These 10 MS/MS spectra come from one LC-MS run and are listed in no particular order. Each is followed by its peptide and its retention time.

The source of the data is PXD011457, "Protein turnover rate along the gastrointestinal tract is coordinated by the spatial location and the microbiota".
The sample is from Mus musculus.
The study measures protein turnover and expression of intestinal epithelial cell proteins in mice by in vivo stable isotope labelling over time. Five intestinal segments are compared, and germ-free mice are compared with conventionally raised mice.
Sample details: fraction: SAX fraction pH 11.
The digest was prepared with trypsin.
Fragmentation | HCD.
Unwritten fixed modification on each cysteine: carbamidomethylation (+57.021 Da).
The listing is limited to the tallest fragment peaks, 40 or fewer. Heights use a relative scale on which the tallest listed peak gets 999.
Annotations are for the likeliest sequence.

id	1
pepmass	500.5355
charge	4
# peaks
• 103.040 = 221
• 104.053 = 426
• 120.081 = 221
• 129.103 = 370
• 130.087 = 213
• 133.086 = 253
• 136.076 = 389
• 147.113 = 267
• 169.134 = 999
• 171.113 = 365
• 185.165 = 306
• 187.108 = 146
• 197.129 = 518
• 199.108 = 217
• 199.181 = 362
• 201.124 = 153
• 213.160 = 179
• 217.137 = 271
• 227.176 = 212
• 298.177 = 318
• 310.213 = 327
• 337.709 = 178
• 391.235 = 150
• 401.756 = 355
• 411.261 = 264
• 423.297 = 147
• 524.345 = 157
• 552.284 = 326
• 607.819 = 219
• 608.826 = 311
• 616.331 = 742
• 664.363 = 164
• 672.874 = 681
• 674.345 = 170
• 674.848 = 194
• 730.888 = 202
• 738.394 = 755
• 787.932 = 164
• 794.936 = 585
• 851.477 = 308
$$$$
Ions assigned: 147.113 -> y1 +K; 391.235 -> y3 +PF; 401.756 -> y6 2+ +RRV; 616.331 -> y10 2+; 672.874 -> y11 2+ +L; 738.394 -> y12 2+ +M; 794.936 -> y13 2+ +L; 851.477 -> y14 2+ +L; 199.108 -> b2 +TP; 298.177 -> b3 +V; 411.261 -> b4 +L; 524.345 -> b5 +L; 129.103 -> y1-H2O; 130.087 -> y1-NH3; 607.819 -> y10-NH3 2+; 664.363 -> y11-NH3 2+; 171.113 -> a2; 169.134 -> internal PV-CO; 185.165 -> internal VL-CO; 197.129 -> internal PV; 199.181 -> internal LL-CO; 213.160 -> internal VL; 227.176 -> internal LL; 310.213 -> internal PVL; 423.297 -> internal PVLL; 104.053 -> Imm-M; 120.081 -> Imm-F
Sequence: TPVLLMLGQEDRRVPFK (99%)
RT (min): 100.5

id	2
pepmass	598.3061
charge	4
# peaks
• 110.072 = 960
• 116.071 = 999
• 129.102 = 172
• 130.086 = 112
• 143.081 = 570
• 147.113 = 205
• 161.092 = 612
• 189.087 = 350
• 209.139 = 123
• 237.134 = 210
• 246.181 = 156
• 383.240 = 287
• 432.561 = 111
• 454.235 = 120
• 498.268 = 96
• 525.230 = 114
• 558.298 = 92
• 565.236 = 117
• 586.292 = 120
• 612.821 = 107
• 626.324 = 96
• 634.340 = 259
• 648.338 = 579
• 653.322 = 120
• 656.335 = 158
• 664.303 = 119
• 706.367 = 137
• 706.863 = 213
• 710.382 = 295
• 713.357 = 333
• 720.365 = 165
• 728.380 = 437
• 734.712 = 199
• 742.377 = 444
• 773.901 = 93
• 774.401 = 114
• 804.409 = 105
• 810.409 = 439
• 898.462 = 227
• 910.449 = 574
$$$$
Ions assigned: 147.113 -> y1 +K; 246.181 -> y2 +V; 383.240 -> y3 +H; 498.268 -> y4 +D; 656.335 -> y6 +SA; 713.357 -> y7 +G; 810.409 -> y8 +P; 454.235 -> y9 2+ +P; 626.324 -> y17 3+; 734.712 -> y20 3+ +PDL; 189.087 -> b2 +ST; 898.462 -> b8; 706.863 -> b12 2+; 742.377 -> b13 2+ +A; 129.102 -> y1-H2O; 130.086 -> y1-NH3; 161.092 -> a2; 209.139 -> internal HV-CO; 237.134 -> internal HV; 525.230 -> internal PPGSAD; 565.236 -> internal PGSADH; 710.382 -> internal PDLLRD; 110.072 -> Imm-H
Sequence: STPDLLRDQRETAPPGSADHVK (99%)
RT (min): 45.6

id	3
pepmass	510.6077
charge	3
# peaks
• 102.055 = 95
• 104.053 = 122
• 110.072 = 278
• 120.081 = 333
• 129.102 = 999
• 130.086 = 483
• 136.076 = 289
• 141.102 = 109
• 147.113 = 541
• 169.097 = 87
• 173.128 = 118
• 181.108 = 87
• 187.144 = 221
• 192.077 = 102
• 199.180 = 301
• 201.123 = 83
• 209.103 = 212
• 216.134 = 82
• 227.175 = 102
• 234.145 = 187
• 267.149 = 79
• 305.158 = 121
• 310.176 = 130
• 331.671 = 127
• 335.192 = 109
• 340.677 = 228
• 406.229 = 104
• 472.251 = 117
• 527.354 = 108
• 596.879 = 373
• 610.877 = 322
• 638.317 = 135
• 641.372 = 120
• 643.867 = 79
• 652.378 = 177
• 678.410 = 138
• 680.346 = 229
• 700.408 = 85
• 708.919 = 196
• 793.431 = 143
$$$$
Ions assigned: 147.113 -> y1 +K; 234.145 -> y2 +S; 335.192 -> y3 +T; 406.229 -> y4 +A; 638.317 -> y6 +TM; 209.103 -> b2 +AH; 680.346 -> b6; 340.677 -> b6 2+; 793.431 -> b7 +L; 129.102 -> y1-H2O; 130.086 -> y1-NH3; 216.134 -> y2-H2O; 331.671 -> b6-H2O 2+; 181.108 -> a2; 472.251 -> internal TRVD; 104.053 -> Imm-M; 110.072 -> Imm-H
Sequence: AHTRVDLVTMATSK (99%)
RT (min): 46.7

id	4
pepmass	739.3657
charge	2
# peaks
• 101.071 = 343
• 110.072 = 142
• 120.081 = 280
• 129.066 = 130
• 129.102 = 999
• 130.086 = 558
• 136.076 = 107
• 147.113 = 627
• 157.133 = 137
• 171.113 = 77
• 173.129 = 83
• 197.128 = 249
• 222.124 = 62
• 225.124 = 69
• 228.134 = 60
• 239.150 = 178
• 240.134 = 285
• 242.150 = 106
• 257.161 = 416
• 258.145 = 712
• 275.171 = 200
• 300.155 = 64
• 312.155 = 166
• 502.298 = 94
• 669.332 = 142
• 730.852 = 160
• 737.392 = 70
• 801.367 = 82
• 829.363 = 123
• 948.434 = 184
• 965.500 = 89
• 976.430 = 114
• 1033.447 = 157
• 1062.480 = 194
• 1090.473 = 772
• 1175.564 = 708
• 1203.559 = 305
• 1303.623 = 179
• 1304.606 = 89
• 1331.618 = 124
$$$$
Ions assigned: 147.113 -> y1 +K; 275.171 -> y2 +Q; 502.298 -> y5 +GGL; 965.500 -> y8 +RCF; 225.124 -> b2 +[Gln->pyro-Glu]-QI; 312.155 -> b3 +S; 669.332 -> b6 +SNR; 829.363 -> b7 +C; 976.430 -> b8 +F; 1033.447 -> b9 +G; 1090.473 -> b10 +G; 1203.559 -> b11 +L; 1331.618 -> b12 +Q; 129.102 -> y1-H2O; 130.086 -> y1-NH3; 257.161 -> y2-H2O; 258.145 -> y2-NH3; 197.128 -> a2; 801.367 -> a7; 948.434 -> a8; 1062.480 -> a10; 1175.564 -> a11; 1303.623 -> a12; 730.852 -> precursor-NH3 2+; 171.113 -> internal GL; 228.134 -> internal GGL; 242.150 -> internal LQ; 101.071 -> Imm-Q; 120.081 -> Imm-F
Sequence: [Gln->pyro-Glu]-QISSNRCFGGLQK (99%)
RT (min): 61.1

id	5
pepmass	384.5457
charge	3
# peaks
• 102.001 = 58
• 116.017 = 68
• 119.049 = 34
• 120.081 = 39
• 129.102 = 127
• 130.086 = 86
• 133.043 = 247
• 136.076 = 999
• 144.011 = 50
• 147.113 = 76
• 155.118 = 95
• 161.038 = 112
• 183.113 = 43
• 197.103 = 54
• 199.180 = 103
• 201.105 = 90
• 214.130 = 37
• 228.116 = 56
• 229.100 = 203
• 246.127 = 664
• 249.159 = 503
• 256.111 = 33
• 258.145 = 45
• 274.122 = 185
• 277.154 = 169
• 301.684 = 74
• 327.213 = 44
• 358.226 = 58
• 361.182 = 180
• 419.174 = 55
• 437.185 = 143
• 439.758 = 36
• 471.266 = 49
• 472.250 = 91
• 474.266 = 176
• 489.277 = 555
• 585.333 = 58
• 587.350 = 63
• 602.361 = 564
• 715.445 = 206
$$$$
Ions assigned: 147.113 -> y1 +K; 489.277 -> y4 +GRE; 602.361 -> y5 +I; 301.684 -> y5 2+; 715.445 -> y6 +L; 358.226 -> y6 2+; 439.758 -> y7 2+ +Y; 274.122 -> b2 +CL; 437.185 -> b3 +Y; 129.102 -> y1-H2O; 130.086 -> y1-NH3; 258.145 -> y2-H2O; 471.266 -> y4-H2O; 472.250 -> y4-NH3; 585.333 -> y5-NH3; 256.111 -> b2-H2O; 419.174 -> b3-H2O; 133.043 -> a1; 246.127 -> a2; 214.130 -> internal GR; 249.159 -> internal LY-CO; 277.154 -> internal LY; 327.213 -> internal IGR; 136.076 -> Imm-Y
Sequence: CLYLIGREK (99%)
RT (min): 46.3

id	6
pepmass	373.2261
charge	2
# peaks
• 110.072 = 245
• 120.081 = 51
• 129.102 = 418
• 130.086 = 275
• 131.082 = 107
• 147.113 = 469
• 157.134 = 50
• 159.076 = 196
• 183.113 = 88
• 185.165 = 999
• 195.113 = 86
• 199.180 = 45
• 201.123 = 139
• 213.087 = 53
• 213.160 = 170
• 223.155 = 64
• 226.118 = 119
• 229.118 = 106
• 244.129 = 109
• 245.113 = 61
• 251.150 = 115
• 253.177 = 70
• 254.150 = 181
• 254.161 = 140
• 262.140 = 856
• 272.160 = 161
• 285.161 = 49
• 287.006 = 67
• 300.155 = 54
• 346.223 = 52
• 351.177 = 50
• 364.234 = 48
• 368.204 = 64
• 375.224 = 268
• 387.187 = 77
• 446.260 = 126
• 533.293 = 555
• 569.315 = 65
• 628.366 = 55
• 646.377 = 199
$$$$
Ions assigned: 147.113 -> y1 +K; 262.140 -> y2 +D; 375.224 -> y3 +I; 446.260 -> y4 +A; 533.293 -> y5 +S; 646.377 -> y6 +L; 213.160 -> b2 +VL; 129.102 -> y1-H2O; 130.086 -> y1-NH3; 244.129 -> y2-H2O; 245.113 -> y2-NH3; 628.366 -> y6-H2O; 185.165 -> a2; 131.082 -> internal SA-CO; 159.076 -> internal SA; 183.113 -> internal LS-H2O; 201.123 -> internal LS; 229.118 -> internal ID; 254.150 -> internal LSA-H2O; 272.160 -> internal LSA; 300.155 -> internal AID; 387.187 -> internal SAID
Sequence: VLSAIDK (99%)
RT (min): 20.5

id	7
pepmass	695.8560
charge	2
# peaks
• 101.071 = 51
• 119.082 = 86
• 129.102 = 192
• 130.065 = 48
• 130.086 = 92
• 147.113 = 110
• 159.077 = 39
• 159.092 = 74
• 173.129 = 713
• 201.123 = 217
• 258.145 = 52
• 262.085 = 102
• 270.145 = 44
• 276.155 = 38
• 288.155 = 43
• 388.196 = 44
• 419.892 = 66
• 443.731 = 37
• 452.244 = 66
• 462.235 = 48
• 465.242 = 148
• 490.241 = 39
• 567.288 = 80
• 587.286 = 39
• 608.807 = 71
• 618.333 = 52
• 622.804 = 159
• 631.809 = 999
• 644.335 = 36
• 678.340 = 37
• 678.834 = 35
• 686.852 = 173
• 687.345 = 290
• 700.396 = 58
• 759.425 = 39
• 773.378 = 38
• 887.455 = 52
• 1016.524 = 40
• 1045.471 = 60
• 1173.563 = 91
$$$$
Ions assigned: 147.113 -> y1 +K; 276.155 -> y2 +E; 462.235 -> y3 +W; 618.333 -> y4 +R; 452.244 -> y6 2+ +RE; 201.123 -> b2 +SL; 288.155 -> b3 +S; 644.335 -> b6 +AER; 773.378 -> b7 +E; 465.242 -> b8 2+ +R; 622.804 -> b10 2+ +WE; 129.102 -> y1-H2O; 130.086 -> y1-NH3; 258.145 -> y2-H2O; 443.731 -> y6-NH3 2+; 1173.563 -> y9-NH3; 587.286 -> y9-NH3 2+; 270.145 -> b3-H2O; 173.129 -> a2; 686.852 -> precursor-H2O 2+; 687.345 -> precursor-NH3 2+; 159.077 -> internal SA; 159.092 -> Imm-W
Sequence: SLSAERERWEK (99%)
RT (min): 26.0

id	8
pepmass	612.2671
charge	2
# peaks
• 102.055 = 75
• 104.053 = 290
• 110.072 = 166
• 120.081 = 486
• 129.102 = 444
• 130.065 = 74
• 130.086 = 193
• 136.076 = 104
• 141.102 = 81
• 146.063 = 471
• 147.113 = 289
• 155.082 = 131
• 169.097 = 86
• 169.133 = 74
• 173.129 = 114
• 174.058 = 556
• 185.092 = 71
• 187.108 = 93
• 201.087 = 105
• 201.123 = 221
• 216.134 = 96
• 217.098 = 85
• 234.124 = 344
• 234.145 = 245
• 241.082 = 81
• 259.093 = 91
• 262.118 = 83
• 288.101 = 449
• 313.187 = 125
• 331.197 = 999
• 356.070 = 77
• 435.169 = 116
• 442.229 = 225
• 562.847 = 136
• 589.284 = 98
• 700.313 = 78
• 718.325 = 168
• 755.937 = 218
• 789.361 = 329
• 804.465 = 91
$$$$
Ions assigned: 147.113 -> y1 +K; 234.145 -> y2 +S; 331.197 -> y3 +P; 589.284 -> y5 +EE; 718.325 -> y6 +E; 789.361 -> y7 +A; 174.058 -> b1 +[Acetyl]-M; 288.101 -> b2 +N; 435.169 -> b3 +F; 129.102 -> y1-H2O; 130.086 -> y1-NH3; 216.134 -> y2-H2O; 313.187 -> y3-H2O; 442.229 -> y4-H2O; 700.313 -> y6-H2O; 146.063 -> a1; 185.092 -> internal PS; 201.087 -> internal AE; 234.124 -> internal NF-CO; 241.082 -> internal EE-H2O; 259.093 -> internal EE; 262.118 -> internal NF; 102.055 -> Imm-E; 104.053 -> Imm-M; 120.081 -> Imm-F
Sequence: [Acetyl]-MNFAEEEPSK (99%)
RT (min): 77.1

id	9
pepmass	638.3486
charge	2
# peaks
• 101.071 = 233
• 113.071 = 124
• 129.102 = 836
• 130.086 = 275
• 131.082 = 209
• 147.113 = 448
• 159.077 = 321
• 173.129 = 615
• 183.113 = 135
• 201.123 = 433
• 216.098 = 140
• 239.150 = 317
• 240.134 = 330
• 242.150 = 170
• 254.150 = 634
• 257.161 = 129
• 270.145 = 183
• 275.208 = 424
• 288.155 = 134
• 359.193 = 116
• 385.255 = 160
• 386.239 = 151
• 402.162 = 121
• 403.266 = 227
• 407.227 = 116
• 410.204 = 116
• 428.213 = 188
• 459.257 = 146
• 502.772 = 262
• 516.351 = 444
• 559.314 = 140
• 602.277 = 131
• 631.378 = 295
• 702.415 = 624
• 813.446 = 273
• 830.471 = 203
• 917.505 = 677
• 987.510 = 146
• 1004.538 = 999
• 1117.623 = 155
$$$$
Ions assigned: 147.113 -> y1 +K; 275.208 -> y2 +K; 403.266 -> y3 +Q; 516.351 -> y4 +L; 631.378 -> y5 +D; 702.415 -> y6 +A; 830.471 -> y7 +Q; 917.505 -> y8 +S; 459.257 -> y8 2+; 1004.538 -> y9 +S; 502.772 -> y9 2+; 1117.623 -> y10 +L; 559.314 -> y10 2+; 159.077 -> b2 +AS; 359.193 -> b4 +LS; 129.102 -> y1-H2O; 130.086 -> y1-NH3; 385.255 -> y3-H2O; 386.239 -> y3-NH3; 813.446 -> y7-NH3; 407.227 -> y7-NH3 2+; 987.510 -> y9-NH3; 254.150 -> b3-H2O; 428.213 -> b5-H2O; 131.082 -> a2; 173.129 -> internal SL-CO; 183.113 -> internal SL-H2O; 201.123 -> internal SL; 216.098 -> internal SQ; 242.150 -> internal LQ; 257.161 -> internal QK; 270.145 -> internal SLS-H2O; 288.155 -> internal SLS; 402.162 -> internal SQAD; 101.071 -> Imm-Q
Sequence: ASLSSQADLQKK (99%)
RT (min): 18.1

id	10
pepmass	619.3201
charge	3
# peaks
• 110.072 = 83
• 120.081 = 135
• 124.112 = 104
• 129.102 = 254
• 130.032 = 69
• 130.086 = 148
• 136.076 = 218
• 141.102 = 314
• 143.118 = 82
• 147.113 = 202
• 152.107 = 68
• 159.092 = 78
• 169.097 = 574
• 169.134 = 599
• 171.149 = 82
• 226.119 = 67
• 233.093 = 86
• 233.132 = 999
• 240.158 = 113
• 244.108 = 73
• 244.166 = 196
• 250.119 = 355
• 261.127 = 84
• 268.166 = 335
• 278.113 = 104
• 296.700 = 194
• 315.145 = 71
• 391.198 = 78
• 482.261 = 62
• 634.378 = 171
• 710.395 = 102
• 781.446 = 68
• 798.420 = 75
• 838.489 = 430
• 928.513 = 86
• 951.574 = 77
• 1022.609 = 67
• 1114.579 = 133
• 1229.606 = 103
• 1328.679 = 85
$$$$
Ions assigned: 147.113 -> y1 +K; 244.166 -> y2 +P; 634.378 -> y5 +PRH; 781.446 -> y6 +F; 928.513 -> y7 +F; 1114.579 -> y9 +GE; 1229.606 -> y10 +D; 1328.679 -> y11 +V; 798.420 -> y14 2+ +PAV; 261.127 -> b2 +M[Oxidation]I; 129.102 -> y1-H2O; 130.086 -> y1-NH3; 233.132 -> a2; 268.166 -> internal PAV; 482.261 -> internal PAVVD; 110.072 -> Imm-H; 120.081 -> Imm-F
Sequence: M[Oxidation]IPAVVDGEFFPRHPK (99%)
RT (min): 88.3